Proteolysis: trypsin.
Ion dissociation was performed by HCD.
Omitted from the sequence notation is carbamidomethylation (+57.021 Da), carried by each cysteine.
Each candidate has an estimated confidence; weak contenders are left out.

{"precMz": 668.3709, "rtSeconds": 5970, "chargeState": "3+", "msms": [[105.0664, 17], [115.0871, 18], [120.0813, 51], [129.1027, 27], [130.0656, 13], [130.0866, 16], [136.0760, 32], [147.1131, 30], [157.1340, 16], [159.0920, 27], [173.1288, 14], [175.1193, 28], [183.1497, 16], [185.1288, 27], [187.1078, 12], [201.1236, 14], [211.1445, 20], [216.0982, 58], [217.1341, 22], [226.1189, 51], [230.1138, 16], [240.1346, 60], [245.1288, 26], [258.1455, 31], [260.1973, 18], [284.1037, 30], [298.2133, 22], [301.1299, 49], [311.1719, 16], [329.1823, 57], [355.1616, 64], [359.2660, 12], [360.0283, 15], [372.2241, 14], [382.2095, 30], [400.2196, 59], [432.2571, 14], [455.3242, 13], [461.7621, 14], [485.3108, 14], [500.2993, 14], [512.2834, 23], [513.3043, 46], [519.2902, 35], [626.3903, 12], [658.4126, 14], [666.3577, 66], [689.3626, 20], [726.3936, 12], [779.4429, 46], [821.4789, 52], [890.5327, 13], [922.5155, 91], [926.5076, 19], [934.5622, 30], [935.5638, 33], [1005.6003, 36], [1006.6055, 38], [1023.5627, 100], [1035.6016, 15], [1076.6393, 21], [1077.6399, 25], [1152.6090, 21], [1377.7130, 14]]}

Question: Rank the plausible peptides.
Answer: SQLAIIPQEPFLFSGTVR (99%)

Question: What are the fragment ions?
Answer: 1023.5627 y9, 666.3577 y6, 355.1616 PQE internal, 240.1346 GTV-18 internal, 400.2196 b4, 216.0982 b2, 329.1823 b3, 120.0813 Imm-F, 779.4429 y7, 513.3043 b5, 519.2902 y5, 258.1455 GTV internal, 382.2095 b4-18, 175.1193 y1, 512.2834 y9(2+), 298.2133 LAI internal, 1152.6090 y10, 689.3626 y12(2+), 926.5076 y8, 311.1719 b3-18, 372.2241 a4, 432.2571 y4, 1377.7130 y12, 485.3108 a5, 626.3903 b6

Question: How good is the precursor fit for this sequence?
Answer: The computed m/z is 668.3702; the error is therefore +1.1 ppm.

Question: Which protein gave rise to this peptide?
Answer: ATP-binding cassette sub-family C member 10 (ABCC10, Q5T3U5), residues 1321 to 1338.

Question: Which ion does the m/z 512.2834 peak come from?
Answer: The annotation at m/z 512.2834 is y9(2+), which stands for the last 9 residues (PFLFSGTVR), charge 2+.